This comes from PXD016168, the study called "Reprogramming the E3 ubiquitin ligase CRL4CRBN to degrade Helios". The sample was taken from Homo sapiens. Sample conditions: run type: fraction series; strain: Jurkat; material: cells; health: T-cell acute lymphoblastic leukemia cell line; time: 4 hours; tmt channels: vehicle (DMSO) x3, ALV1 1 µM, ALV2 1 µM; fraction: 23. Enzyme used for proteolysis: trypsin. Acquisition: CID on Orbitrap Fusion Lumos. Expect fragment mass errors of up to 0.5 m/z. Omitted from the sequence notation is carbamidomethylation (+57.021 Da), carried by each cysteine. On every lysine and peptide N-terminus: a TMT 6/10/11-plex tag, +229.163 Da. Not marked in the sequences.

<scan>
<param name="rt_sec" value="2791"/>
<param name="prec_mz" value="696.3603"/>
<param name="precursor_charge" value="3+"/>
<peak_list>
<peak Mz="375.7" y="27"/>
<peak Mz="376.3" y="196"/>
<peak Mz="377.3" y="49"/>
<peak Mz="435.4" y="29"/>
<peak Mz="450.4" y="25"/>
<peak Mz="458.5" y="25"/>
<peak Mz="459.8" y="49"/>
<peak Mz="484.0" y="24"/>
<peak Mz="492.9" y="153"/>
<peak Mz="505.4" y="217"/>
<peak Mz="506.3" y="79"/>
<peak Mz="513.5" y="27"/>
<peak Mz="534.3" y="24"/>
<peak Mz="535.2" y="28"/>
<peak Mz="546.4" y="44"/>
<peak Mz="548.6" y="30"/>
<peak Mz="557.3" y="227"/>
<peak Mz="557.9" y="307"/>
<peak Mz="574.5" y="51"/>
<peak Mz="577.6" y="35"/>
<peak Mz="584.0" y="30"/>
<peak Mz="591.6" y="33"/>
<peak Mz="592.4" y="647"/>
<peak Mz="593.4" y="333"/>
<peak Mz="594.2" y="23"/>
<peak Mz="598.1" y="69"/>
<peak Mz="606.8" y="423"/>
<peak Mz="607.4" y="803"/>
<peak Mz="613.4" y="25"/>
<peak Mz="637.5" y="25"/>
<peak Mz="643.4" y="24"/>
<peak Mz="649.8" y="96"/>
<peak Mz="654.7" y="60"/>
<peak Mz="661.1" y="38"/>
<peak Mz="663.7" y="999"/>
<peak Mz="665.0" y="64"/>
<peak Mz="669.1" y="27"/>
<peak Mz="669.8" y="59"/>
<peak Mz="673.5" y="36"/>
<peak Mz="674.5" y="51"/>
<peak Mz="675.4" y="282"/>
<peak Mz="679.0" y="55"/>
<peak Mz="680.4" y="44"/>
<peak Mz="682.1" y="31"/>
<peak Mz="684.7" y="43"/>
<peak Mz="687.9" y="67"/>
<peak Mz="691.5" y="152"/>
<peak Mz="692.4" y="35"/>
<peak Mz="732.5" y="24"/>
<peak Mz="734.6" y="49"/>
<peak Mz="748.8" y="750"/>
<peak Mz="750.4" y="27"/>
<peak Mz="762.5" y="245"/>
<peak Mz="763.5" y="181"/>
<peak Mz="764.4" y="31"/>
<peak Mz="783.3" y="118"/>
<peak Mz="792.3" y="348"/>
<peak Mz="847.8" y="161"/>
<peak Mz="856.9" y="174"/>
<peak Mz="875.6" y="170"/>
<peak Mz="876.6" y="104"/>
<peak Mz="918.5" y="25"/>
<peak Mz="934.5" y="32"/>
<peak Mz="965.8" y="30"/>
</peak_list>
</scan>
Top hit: NSDHGEDEVIAVSEK - 99%
Modified residues: only the fixed ones | Elemental formula: C82[13C]8H145N21[15N]2O33 | Mass error: +0.3 ppm | Intensity explained: 62% | Bond coverage: 9 of 14 | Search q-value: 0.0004 | Species: Homo sapiens
What each peak is:
ion	m/z
y1	376.3
y1 iso1	377.3
b7²⁺	492.9
y2	505.4
y2 iso1	506.3
b3	546.4
b8²⁺	557.3
y3	592.4
y3 iso1	593.4
b9²⁺	606.8
b10²⁺	663.7
y4-H2O	673.5
y4	691.5
y4 iso1	692.4
b12²⁺	748.8
y5	762.5
b13²⁺	792.3
b14²⁺	856.9
y6	875.6
y6 iso1	876.6